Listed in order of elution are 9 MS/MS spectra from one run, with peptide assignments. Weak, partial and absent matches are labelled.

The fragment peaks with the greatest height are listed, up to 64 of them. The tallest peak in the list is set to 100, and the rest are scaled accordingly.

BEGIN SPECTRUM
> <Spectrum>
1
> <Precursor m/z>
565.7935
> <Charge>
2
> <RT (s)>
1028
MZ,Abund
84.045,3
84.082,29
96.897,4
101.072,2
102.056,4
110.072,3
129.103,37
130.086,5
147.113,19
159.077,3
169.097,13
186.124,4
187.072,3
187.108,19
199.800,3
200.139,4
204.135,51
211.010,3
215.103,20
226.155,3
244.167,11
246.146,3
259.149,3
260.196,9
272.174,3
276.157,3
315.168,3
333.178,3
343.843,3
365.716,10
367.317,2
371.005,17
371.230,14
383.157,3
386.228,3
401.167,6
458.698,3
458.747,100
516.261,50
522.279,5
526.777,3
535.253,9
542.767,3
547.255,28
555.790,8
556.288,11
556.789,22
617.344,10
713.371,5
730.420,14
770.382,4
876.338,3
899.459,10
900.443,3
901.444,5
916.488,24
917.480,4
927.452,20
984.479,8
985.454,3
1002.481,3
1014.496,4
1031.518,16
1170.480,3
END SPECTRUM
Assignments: [(147.11, "y1 +K"), (204.14, "y2 +G"), (333.18, "y3 +E"), (617.34, "y5 +RQ"), (730.42, "y6 +L"), (365.72, "y6++"), (916.49, "y8 +GE"), (458.75, "y8++"), (1031.52, "y9 +N[Deamidated]"), (516.26, "y9++"), (215.10, "b2 +VN[Deamidated]"), (401.17, "b4 +GE"), (927.45, "b8"), (984.48, "b9 +G"), (129.10, "y1-H2O"), (130.09, "y1-NH3"), (186.12, "y2-H2O"), (315.17, "y3-H2O"), (899.46, "y8-NH3"), (1014.50, "y9-NH3"), (383.16, "b4-H2O"), (187.11, "a2"), (556.79, "p-H2O++"), (159.08, "internal-GE-CO"), (187.07, "internal-GE"), (84.05, "immonium E-H2O"), (84.08, "immonium K-NH3"), (101.07, "immonium Q"), (102.06, "immonium E")]
Best match: VN[Deamidated]GELRQEGK - almost certain

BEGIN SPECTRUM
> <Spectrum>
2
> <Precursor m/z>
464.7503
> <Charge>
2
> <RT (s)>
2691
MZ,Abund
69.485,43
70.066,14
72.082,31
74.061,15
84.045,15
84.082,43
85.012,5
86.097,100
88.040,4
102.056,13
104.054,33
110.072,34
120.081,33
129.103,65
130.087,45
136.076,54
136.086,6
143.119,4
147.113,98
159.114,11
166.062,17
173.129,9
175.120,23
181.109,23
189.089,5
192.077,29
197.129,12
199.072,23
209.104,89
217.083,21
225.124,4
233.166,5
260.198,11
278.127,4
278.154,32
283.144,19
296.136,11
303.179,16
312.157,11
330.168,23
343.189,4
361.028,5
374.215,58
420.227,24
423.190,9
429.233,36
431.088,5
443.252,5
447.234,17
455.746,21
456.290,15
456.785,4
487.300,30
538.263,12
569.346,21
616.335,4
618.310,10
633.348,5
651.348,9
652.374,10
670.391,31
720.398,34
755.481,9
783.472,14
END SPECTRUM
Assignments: [(147.11, "y1 +K"), (278.15, "y2 +M"), (720.40, "y6"), (429.23, "y7++ +H"), (209.10, "b2 +AH"), (296.14, "b3 +S"), (538.26, "b5 +IQ[Deamidated]"), (651.35, "b6 +I"), (129.10, "y1-H2O"), (130.09, "y1-NH3"), (374.22, "y3-NH3"), (616.34, "y5-NH3"), (420.23, "y7-H2O++"), (278.13, "b3-H2O"), (181.11, "a2"), (455.75, "p-H2O++"), (312.16, "internal-SIQ[Deamidated]-H2O"), (330.17, "internal-SIQ[Deamidated]"), (443.25, "internal-SIQ[Deamidated]I"), (84.08, "immonium K-NH3"), (86.10, "immonium L/I"), (104.05, "immonium M"), (110.07, "immonium H")]
Best match: AHSIQ[Deamidated]IMK - almost certain

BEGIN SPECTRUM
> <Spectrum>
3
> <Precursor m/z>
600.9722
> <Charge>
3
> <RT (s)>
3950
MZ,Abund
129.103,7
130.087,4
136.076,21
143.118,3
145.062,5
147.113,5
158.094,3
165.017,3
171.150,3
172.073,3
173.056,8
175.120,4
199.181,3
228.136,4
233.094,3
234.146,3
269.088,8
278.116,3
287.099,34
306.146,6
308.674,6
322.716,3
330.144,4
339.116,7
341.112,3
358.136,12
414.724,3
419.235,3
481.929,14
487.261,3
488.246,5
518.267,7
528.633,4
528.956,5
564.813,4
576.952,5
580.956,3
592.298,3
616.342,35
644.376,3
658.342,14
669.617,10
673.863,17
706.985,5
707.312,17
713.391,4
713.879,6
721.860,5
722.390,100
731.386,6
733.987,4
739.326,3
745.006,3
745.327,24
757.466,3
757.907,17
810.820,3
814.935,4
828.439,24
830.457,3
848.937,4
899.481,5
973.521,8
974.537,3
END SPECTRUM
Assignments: [(147.11, "y1 +K"), (616.34, "y5"), (308.67, "y5++"), (564.81, "y9++"), (673.86, "y11++ +FA"), (722.39, "y12++ +P"), (757.91, "y13++ +A"), (814.94, "y14++ +N"), (173.06, "b2 +N[Deamidated]G"), (287.10, "b3 +N"), (358.14, "b4 +A"), (129.10, "y1-H2O"), (130.09, "y1-NH3"), (713.39, "y12-H2O++"), (713.88, "y12-NH3++"), (269.09, "b3-H2O"), (341.11, "b4-NH3"), (145.06, "a2"), (330.14, "a4"), (172.07, "internal-GN")]
Best match: N[Deamidated]GNAPFAQRIDPSREK - highly likely

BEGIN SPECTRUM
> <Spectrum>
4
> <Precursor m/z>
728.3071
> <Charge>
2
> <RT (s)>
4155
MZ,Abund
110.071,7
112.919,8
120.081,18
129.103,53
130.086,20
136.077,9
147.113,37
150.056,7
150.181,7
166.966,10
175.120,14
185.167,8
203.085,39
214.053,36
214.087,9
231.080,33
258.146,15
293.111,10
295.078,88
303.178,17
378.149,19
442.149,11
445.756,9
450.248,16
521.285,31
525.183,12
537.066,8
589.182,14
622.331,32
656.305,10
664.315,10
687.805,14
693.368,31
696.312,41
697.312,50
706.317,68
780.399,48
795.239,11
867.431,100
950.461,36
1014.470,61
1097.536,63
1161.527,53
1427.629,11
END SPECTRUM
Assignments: [(175.12, "y1 +R"), (303.18, "y2 +Q"), (450.25, "y3 +F"), (521.29, "y4 +A"), (622.33, "y5 +T"), (693.37, "y6 +A"), (780.40, "y7 +S"), (867.43, "y8 +S"), (1014.47, "y9 +M[Oxidation]"), (1161.53, "y10 +F"), (295.08, "b2 +MM[Dioxidation]"), (442.15, "b3 +F"), (589.18, "b4 +M[Oxidation]"), (1097.54, "y10-CH4SO"), (525.18, "b4-CH4SO"), (696.31, "p-CH4SO++"), (120.08, "immonium F")]
Best match: MM[Dioxidation]FM[Oxidation]SSATAFQR - about even; or M[Dioxidation]MFM[Oxidation]SSATAFQR - less likely

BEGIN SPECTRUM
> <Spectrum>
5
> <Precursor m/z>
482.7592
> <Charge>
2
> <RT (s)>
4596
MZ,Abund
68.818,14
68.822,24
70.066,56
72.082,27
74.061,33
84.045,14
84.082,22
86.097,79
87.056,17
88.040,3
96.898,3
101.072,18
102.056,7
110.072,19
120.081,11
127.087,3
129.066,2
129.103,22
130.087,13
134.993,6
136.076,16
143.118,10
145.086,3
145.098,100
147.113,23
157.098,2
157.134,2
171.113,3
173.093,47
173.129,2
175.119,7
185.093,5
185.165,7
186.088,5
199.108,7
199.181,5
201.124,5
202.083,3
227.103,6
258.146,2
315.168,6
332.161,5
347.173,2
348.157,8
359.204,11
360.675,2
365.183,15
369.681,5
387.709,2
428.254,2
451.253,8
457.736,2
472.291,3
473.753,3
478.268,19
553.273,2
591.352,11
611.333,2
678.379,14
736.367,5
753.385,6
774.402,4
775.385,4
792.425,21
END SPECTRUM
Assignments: [(147.11, "y1 +K"), (365.18, "y2 +W[Dioxidation]"), (478.27, "y3 +L"), (591.35, "y4 +L"), (678.38, "y5 +S"), (792.43, "y6 +N"), (173.09, "b2 +TA"), (129.10, "y1-H2O"), (130.09, "y1-NH3"), (347.17, "y2-H2O"), (348.16, "y2-NH3"), (387.71, "y6-H2O++"), (74.06, "a1"), (145.10, "a2"), (473.75, "p-H2O++"), (173.13, "internal-SL-CO"), (186.09, "internal-AN"), (201.12, "internal-SL"), (202.08, "internal-NS"), (315.17, "internal-NSL"), (332.16, "internal-LW[Dioxidation]"), (428.25, "internal-NSLL"), (84.08, "immonium K-NH3"), (86.10, "immonium L/I"), (87.06, "immonium N")]
Best match: TANSLLW[Dioxidation]K - highly likely

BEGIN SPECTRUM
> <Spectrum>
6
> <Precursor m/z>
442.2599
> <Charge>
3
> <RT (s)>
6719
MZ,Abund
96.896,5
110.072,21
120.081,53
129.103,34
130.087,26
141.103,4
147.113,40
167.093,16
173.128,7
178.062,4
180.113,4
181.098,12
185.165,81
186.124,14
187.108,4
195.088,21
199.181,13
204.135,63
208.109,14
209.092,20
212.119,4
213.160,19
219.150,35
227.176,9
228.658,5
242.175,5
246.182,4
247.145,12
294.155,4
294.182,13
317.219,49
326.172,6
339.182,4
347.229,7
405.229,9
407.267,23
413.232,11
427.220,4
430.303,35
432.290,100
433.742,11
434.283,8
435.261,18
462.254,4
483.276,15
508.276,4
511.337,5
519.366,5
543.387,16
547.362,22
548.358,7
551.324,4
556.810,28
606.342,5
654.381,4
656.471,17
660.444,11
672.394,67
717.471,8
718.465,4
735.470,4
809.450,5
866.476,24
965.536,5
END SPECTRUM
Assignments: [(147.11, "y1 +K"), (246.18, "y2 +V"), (347.23, "y3 +T"), (462.25, "y4 +D"), (672.39, "y6 +PL"), (809.45, "y7 +H"), (405.23, "y7++"), (866.48, "y8 +G"), (433.74, "y8++"), (965.54, "y9 +V"), (483.28, "y9++"), (556.81, "y10++ +F"), (606.34, "y11++ +V"), (213.16, "b2 +LV"), (129.10, "y1-H2O"), (130.09, "y1-NH3"), (654.38, "y6-H2O"), (185.17, "a2"), (294.16, "internal-VGH"), (326.17, "internal-PLD"), (427.22, "internal-PLDT"), (110.07, "immonium H"), (120.08, "immonium F")]
Best match: LVFVGHPLDTVK - almost certain
Specificity: one end was not made by the enzyme

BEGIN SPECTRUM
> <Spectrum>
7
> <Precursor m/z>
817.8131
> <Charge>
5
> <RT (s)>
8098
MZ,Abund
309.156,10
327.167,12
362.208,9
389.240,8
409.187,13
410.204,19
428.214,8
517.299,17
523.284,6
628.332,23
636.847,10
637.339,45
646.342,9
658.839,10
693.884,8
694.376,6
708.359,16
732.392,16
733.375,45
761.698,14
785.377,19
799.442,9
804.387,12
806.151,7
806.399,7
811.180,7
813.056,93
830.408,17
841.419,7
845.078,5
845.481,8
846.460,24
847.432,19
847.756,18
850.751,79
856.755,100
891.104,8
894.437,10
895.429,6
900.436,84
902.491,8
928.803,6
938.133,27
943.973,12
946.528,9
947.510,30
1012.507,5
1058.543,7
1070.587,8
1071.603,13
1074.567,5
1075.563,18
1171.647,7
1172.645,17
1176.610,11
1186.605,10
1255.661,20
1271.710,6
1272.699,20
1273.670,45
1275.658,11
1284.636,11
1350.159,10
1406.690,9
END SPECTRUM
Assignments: [(389.24, "y3 +IEK"), (517.30, "y5 +GA"), (646.34, "y6 +Q[Deamidated]"), (733.38, "y7 +S"), (846.46, "y8 +I"), (947.51, "y9 +T"), (1075.56, "y10 +Q"), (1176.61, "y11 +T"), (1273.67, "y12 +P"), (637.34, "y12++"), (693.88, "y13++ +L"), (847.76, "y25+++"), (658.84, "b12++"), (830.41, "b15++ +VED"), (894.44, "b17++ +AG"), (943.97, "b18++ +V"), (1012.51, "b19++ +H"), (761.70, "b22+++ +SGD"), (785.38, "b23+++ +A"), (1284.64, "b25++ +TL"), (856.76, "b25+++"), (1350.16, "b26++ +M"), (900.44, "b26+++"), (1406.69, "b27++ +L"), (938.13, "b27+++"), (628.33, "y6-H2O"), (1058.54, "y10-NH3"), (1255.66, "y12-H2O"), (309.16, "internal-PTQ-H2O"), (327.17, "internal-PTQ"), (428.21, "internal-PTQT")]
Best match: EGRVISHAISEHVEDAGVHSGDATLMLPTQTISQ[Deamidated]GAIEK - almost certain

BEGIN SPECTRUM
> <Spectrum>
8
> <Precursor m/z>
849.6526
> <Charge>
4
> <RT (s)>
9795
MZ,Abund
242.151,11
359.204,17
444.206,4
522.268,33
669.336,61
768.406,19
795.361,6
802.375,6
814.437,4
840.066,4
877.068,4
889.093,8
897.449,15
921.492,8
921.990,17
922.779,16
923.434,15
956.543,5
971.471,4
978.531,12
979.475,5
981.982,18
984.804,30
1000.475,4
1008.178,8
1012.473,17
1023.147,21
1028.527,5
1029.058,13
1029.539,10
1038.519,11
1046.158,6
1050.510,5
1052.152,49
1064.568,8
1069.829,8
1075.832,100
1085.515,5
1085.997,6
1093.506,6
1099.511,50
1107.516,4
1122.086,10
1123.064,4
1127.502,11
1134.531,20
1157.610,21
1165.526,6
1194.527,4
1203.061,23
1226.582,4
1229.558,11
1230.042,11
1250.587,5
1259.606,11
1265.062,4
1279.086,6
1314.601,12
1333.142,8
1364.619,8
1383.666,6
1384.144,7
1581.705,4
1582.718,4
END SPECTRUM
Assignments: none
Best match: unidentified

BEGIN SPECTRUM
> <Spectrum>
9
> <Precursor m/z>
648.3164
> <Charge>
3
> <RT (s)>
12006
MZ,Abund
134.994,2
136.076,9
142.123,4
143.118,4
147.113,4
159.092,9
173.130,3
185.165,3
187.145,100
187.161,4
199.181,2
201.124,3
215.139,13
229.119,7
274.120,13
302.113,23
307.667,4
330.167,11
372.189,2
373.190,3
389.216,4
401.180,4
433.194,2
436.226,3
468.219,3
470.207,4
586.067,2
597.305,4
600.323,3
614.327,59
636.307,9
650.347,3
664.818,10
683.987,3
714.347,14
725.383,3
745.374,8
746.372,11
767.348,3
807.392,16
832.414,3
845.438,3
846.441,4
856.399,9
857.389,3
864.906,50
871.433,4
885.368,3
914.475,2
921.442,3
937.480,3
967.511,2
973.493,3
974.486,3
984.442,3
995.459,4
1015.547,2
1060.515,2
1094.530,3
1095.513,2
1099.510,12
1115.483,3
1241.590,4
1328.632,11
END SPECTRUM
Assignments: [(147.11, "y1 +K"), (389.22, "y3 +NQ"), (614.33, "y5 +PQ"), (307.67, "y5++"), (745.37, "y6 +M"), (373.19, "y6++"), (995.46, "y8 +E[Cation:Na]V"), (1094.53, "y9 +V"), (1241.59, "y10 +F"), (1328.63, "y11 +S"), (664.82, "y11++"), (714.35, "y12++ +V"), (807.39, "y13++ +W"), (864.91, "y14++ +D"), (921.44, "y15++ +I"), (215.14, "b2 +TI"), (330.17, "b3 +D"), (1099.51, "b9"), (372.19, "y3-NH3"), (856.40, "y14-NH3++"), (597.31, "b5-H2O"), (187.15, "a2"), (201.12, "internal-ID-CO"), (229.12, "internal-ID"), (274.12, "internal-DW-CO"), (302.11, "internal-DW"), (401.18, "internal-DWV"), (468.22, "internal-PQNQ"), (159.09, "immonium W")]
Best match: TIDWVSFVEVMPQNQK plus a sodium ion in place of a proton (+21.982 Da), site not determined - highly likely

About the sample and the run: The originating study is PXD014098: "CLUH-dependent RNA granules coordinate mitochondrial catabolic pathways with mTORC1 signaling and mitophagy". Species sampled: Mus musculus. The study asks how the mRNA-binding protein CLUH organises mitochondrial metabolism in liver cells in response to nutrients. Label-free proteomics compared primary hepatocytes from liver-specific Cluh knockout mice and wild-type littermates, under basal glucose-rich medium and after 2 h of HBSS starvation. The sample: material: primary hepatocytes; genotype: liver-specific Cluh knockout. Cleaved with trypsin. Tandem mass spectra were obtained on Q Exactive by means of HCD fragmentation.